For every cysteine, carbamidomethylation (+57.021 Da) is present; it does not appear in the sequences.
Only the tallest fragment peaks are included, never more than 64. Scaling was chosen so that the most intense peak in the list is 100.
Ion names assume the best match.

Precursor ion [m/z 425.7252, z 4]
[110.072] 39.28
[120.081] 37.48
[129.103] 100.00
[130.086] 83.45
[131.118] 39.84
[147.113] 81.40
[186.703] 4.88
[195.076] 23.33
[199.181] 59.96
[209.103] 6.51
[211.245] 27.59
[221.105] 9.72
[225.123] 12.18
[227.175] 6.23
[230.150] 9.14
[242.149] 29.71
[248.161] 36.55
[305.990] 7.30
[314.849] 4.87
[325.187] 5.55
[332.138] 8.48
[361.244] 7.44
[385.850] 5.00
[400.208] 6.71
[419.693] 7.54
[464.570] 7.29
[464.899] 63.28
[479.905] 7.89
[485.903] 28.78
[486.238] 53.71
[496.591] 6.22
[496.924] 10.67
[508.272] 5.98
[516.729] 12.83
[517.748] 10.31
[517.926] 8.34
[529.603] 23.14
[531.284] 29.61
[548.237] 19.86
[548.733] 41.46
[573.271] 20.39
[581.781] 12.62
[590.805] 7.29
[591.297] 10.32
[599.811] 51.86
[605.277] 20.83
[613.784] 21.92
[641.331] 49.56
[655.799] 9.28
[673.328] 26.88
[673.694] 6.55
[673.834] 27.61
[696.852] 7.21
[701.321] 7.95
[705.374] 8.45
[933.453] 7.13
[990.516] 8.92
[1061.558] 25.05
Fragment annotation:
147.113  y1
248.161  y2
361.244  y3
990.516  y8
1061.558  y9
531.284  y9(2+)
599.811  y10(2+)
400.208  y10(3+)
673.328  y11(2+)
529.603  y13(3+)
227.175  b2
129.103  y1-H2O
130.086  y1-NH3
230.150  y2-H2O
590.805  y10-H2O(2+)
591.297  y10-NH3(2+)
641.331  y11-CH4SO(2+)
199.181  a2
110.072  imm H
673.834  y11(2+) M+1
Match: ILQM[Oxidation]HANTREEITK
Conf.: 99%
Elemental formula: C71H122N22O24S; Share of listed intensity explained: 52%; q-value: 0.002; Protein match: Elongation factor G (fusA, Q18CF4); Position in protein: 353-366; Observed mass: 1698.872 Da; Order not fixed by the main ion series: N7-E11

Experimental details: Sampled organism(s): Clostridioides difficile 630. Sample conditions: strain: 630; material: spores; extract: total spore proteins, urea 8 M. The peptides result from digestion with trypsin. Instrument: Q Exactive HF; fragmentation: HCD.